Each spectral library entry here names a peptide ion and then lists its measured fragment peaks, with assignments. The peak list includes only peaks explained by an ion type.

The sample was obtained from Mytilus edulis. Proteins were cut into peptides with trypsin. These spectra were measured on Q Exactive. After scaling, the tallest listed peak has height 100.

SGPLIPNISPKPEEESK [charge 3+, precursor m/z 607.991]
1) (129.102) 19 <y1-18>
2) (147.113) 12 <y1>
3) (183.149) 40 <int PL-28>
4) (200.139) 43 <int NI-28>
5) (211.143) 44 <int PL>
6) (212.102) 51 <int PN>
7) (226.155) 15 <int PK>
8) (228.134) 12 <int NI>
9) (234.144) 23 <y2>
10) (242.113) 32 <b3>
11) (268.165) 9 <int GPL>
12) (325.186) 22 <int IPN>
13) (327.202) 24 <a4>
14) (355.196) 17 <b4>
15) (412.219) 13 <int PNIS>
16) (492.230) 10 <y4>
17) (677.844) 100 <y12^2+>
18) (718.323) 62 <y6>
19) (734.388) 20 <y13^2+>
20) (943.471) 59 <y8>
21) (1030.501) 45 <y9>
22) (1143.583) 17 <y10>
23) (1257.634) 12 <y11>
24) (1354.671) 16 <y12>
Est. probability: 99%

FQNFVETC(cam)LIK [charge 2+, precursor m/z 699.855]
1) (101.071) 6 <imm(Q)>
2) (102.055) 6 <imm(E)>
3) (120.080) 100 <imm(F)>
4) (129.102) 18 <y1-18>
5) (130.086) 6 <y1-17>
6) (147.112) 15 <y1>
7) (201.122) 6 <int VE-28>
8) (229.117) 7 <int VE>
9) (234.122) 4 <int NF-28>
10) (259.107) 10 <b2-17>
11) (260.195) 4 <y2>
12) (262.117) 5 <int NF>
13) (276.133) 17 <b2>
14) (373.149) 5 <b3-17>
15) (390.174) 8 <b3>
16) (619.287) 4 <b5-17>
17) (634.354) 10 <y5>
18) (763.399) 15 <y6>
19) (862.471) 15 <y7>
20) (1009.533) 7 <y8>
21) (1123.575) 18 <y9>
Est. probability: 99%

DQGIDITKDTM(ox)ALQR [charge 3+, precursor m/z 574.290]
1) (175.118) 41 <y1>
2) (227.065) 37 <b2-17>
3) (244.092) 65 <b2>
4) (284.086) 23 <b3-17>
5) (286.138) 49 <int GID>
6) (301.113) 52 <b3>
7) (487.298) 26 <y4>
8) (489.754) 24 <y8^2+>
9) (540.277) 39 <y9^2+>
10) (570.336) 20 <y5-64>
11) (622.337) 25 <y11-64^2+>
12) (654.332) 32 <y11^2+>
13) (671.383) 48 <y6-64>
14) (707.386) 37 <y13-64^2+>
15) (735.379) 31 <y6>
16) (739.385) 30 <y13^2+>
17) (786.408) 100 <y7-64>
18) (850.407) 72 <y7>
19) (914.500) 54 <y8-64>
20) (978.499) 57 <y8>
21) (1015.550) 69 <y9-64>
22) (1079.543) 34 <y9>
Est. probability: 99%

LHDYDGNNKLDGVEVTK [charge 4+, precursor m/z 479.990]
1) (136.076) 100 <imm(Y)>
2) (147.113) 42 <y1>
3) (183.112) 16 <int VT-18>
4) (201.123) 21 <int VT>
5) (223.155) 13 <a2>
6) (230.149) 17 <y2-18>
7) (248.160) 58 <y2>
8) (251.150) 63 <b2>
9) (253.092) 21 <int HD>
10) (347.228) 23 <y3>
11) (366.177) 40 <b3>
12) (458.261) 42 <y4-18>
13) (476.271) 52 <y4>
14) (529.235) 14 <b4>
15) (644.263) 15 <b5>
16) (929.379) 18 <b8>
Est. probability: 99%